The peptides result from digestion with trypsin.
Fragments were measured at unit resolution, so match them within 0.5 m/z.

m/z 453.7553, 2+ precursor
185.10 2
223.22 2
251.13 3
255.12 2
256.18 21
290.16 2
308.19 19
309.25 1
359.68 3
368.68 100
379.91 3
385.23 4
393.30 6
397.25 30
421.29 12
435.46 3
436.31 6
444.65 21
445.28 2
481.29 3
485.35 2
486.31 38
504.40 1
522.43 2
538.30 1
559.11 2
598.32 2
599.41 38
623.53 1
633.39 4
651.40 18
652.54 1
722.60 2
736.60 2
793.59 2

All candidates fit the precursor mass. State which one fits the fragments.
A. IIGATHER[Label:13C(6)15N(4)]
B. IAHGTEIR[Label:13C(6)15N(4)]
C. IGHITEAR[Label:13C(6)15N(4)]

IGHITEAR[Label:13C(6)15N(4)], option C. Series b and y, matched ions: 5 for A, 4 for B and 14 for C.

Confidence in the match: 0.99
Peak assignments: 185.10 is y1 | 256.18 is y2 | 290.16 is b3-H2O | 308.19 is b3 | 368.68 is y6++ | 385.23 is y3 | 393.30 is a4 | 397.25 is y7++ | 421.29 is b4 | 444.65 is p-H2O++ | 486.31 is y4 | 522.43 is b5 | 599.41 is y5 | 633.39 is b6-H2O | 651.40 is b6 | 652.54 is b6 iso1 | 793.59 is y7